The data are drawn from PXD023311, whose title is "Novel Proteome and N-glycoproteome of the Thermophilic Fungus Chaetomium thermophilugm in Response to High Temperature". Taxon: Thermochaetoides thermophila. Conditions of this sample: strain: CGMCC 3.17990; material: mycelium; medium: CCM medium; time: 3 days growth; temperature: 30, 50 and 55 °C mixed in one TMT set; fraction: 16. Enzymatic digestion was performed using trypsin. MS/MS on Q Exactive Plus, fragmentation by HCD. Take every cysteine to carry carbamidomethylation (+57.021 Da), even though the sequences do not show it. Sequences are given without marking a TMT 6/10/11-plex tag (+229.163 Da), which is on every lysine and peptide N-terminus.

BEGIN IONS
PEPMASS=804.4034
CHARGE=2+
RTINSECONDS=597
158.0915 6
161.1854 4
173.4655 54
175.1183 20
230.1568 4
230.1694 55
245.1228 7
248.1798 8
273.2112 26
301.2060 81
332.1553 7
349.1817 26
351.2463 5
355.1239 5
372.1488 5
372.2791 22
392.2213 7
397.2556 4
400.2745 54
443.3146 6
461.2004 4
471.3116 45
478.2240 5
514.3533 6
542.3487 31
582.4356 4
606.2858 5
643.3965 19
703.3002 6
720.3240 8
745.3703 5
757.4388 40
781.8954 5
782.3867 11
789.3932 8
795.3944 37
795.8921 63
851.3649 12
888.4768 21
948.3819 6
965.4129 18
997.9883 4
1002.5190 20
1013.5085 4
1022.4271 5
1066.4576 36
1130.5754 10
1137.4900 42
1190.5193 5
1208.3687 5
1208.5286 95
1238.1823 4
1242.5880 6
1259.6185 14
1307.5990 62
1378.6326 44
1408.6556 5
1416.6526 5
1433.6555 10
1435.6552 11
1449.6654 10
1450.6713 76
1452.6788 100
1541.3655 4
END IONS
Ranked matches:
1) AVAATNMNQESSR (high, 99%)
Mods: only the fixed ones
Error: -0.8 ppm
Intensity explained: 70%
Precursor neutral mass: 1606.792 Da
Ion assignments: y_11 = 1208.5286; b_1 = 301.2060; parent-17(2+) = 795.8921; y_12 = 1307.5990; cleaved tag = 230.1694; b_2 = 400.2745; b_3 = 471.3116; y_10 = 1137.4900; b_6 = 757.4388; parent-18(2+) = 795.3944; y_9 = 1066.4576; b_4 = 542.3487; a_1 = 273.2112; y_3 = 349.1817; a_2 = 372.2791; b_7 = 888.4768; b_8 = 1002.5190; y_1 = 175.1183; b_5 = 643.3965; y_8 = 965.4129; b_10 = 1259.6185; y_7 = 851.3649; b_9 = 1130.5754; y_6 = 720.3240; y_2-17 = 245.1228; y_3-17 = 332.1553; y_1-17 = 158.0915; y_8-17 = 948.3819; a_3 = 443.3146; y_6-17 = 703.3002; b_10-17 = 1242.5880; a_4 = 514.3533; y_5 = 606.2858; y_11-18 = 1190.5193; y_4 = 478.2240; b_12-17 = 1416.6526; int(NQE) = 372.1488; y_4-17 = 461.2004